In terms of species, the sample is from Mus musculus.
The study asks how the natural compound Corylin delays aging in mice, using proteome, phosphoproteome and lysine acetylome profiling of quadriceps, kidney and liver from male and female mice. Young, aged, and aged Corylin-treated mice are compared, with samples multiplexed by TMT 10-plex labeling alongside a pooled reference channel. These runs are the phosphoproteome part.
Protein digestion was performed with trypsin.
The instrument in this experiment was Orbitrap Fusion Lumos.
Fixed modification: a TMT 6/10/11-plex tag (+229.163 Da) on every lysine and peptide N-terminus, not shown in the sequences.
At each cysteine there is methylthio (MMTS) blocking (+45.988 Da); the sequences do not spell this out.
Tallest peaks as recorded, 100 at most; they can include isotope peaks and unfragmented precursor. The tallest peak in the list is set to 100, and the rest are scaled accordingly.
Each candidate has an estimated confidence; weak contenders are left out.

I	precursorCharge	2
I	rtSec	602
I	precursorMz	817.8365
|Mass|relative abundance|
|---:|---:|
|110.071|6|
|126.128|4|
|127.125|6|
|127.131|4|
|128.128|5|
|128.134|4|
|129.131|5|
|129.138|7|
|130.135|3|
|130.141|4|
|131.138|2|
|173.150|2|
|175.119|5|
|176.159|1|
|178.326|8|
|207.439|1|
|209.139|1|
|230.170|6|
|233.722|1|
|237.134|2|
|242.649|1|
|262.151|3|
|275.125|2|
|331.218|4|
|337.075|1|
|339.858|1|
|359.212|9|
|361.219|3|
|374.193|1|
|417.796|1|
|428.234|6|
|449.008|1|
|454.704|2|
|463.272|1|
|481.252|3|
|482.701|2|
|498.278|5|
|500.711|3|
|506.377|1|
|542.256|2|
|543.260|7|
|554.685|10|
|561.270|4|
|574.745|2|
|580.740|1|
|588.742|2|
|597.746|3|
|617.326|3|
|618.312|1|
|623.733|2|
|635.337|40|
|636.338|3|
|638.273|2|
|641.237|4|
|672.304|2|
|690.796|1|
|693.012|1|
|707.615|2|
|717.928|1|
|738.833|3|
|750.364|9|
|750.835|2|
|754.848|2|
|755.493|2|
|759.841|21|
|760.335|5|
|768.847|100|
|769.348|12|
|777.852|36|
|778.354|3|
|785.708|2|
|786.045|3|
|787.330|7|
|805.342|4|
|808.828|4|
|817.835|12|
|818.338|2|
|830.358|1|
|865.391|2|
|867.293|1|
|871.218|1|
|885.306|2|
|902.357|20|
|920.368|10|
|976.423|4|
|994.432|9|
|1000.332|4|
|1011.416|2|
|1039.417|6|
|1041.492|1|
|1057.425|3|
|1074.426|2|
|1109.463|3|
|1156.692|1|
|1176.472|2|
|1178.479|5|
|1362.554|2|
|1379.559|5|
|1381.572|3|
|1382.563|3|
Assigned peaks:
175.119 → y1 +R
262.151 → y2 +S
361.219 → y3 +V
498.278 → y4 +H
635.337 → y5 +H
750.364 → y6 +D
865.391 → y7 +D
994.432 → y8 +E
1109.463 → y9 +D
359.212 → b1 +E
641.237 → b3 +S[+79.9663]D
885.306 → b5 +ED
1000.332 → b6 +D
481.252 → y4-NH3
617.326 → y5-H2O
618.312 → y5-NH3
976.423 → y8-H2O
1178.479 → y10-H3PO4
428.234 → b2-H3PO4
543.260 → b3-H3PO4
672.304 → b4-H3PO4
787.330 → b5-H3PO4
867.293 → b5-H2O
902.357 → b6-H3PO4
1039.417 → b7-H3PO4
1176.472 → b8-H3PO4
588.742 → b8-H3PO4^2
638.273 → b9-H3PO4^2
331.218 → a1
768.847 → p-H3PO4^2
808.828 → p-H2O^2
817.835 → p^2
209.139 → HV-CO internal
237.134 → HV internal
275.125 → HH internal
374.193 → HHV internal
110.071 → H immonium
230.170 → whole tag
126.128 → reporter
127.125 → reporter
127.131 → reporter
128.128 → reporter
128.134 → reporter
129.131 → reporter
129.138 → reporter
130.135 → reporter
130.141 → reporter
131.138 → reporter
636.338 → y5 M+1
769.348 → p-H3PO4^2 M+1
818.338 → p^2 M+1
Top candidate: ES[+79.9663]DEDDHHVSR
Certainty: 99%
Elemental formula: C59[13C]4H97N19[15N]O29P | Calculated monoisotopic mass: 1633.6572 Da | Matched intensity: 68% | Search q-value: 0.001